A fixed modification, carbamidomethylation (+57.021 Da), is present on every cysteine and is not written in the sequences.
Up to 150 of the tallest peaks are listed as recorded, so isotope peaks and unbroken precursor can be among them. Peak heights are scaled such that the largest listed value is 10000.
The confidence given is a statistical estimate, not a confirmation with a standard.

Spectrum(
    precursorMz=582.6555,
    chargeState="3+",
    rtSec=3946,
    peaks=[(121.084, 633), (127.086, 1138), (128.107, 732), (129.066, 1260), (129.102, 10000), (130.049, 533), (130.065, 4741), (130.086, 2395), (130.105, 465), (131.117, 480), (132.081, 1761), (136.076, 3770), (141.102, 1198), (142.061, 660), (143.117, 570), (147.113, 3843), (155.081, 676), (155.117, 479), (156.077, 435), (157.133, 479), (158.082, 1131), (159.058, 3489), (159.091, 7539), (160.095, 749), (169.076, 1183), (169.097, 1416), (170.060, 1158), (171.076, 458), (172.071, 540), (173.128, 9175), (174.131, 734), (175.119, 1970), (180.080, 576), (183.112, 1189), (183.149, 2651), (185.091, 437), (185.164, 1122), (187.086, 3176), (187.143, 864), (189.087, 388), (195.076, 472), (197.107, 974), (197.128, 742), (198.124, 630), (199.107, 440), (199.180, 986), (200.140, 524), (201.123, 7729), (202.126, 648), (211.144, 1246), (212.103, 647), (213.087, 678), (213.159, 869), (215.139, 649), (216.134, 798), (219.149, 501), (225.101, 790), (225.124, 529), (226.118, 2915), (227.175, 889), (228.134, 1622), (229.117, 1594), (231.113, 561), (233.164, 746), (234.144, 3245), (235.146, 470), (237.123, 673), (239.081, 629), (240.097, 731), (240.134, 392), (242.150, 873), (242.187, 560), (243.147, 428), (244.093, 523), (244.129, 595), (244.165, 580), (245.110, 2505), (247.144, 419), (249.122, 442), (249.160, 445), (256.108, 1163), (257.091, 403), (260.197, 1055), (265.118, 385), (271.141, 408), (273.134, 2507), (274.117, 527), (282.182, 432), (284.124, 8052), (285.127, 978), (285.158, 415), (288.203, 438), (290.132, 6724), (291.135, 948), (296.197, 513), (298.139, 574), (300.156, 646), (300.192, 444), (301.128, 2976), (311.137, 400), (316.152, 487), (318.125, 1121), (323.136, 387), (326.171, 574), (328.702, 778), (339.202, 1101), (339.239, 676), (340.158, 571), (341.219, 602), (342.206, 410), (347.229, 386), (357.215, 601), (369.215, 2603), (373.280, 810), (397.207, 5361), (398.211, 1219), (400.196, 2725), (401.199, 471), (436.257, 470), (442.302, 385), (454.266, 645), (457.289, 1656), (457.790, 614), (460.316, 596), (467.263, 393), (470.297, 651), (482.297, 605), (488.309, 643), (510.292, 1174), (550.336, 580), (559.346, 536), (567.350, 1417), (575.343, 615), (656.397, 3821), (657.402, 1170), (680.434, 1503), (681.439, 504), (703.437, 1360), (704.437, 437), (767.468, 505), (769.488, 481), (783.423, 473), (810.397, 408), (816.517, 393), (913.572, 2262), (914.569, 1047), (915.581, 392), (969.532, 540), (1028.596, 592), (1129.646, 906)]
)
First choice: MWSIVTDPIKDLISK
Confidence: very strong
Elemental formula: C80H132N18O23S; Calculated monoisotopic mass: 1744.9433 Da; Mass error: +0.8 ppm; Matched intensity: 25%; Backbone bonds with an ion: 11 of 14; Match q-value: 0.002; Neutral mass: 1744.945 Da
Fragment matches:
129.102  y1-H2O
130.086  y1-NH3
147.113  y1
159.091  immonium W
160.095  immonium W+i
216.134  y2-H2O
234.144  y2
235.146  y2+i
290.132  a2
291.135  a2+i
318.125  b2
347.229  y3
442.302  y4-H2O
457.289  y8^2
457.790  y8^2+i
460.316  y4
575.343  y5
703.437  y6
704.437  y6+i
816.517  y7
913.572  y8
914.569  y8+i
1028.596  y9
1129.646  y10
Looks chimeric with: NWVFTEQALPADLIK/3 at m/z 582.31, with y2 260.197, b2 301.128, y3 373.280, b3 400.196, y4 488.309, y5 559.346, y6 656.397

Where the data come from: Proteins were digested with trypsin. Acquired with HCD fragmentation.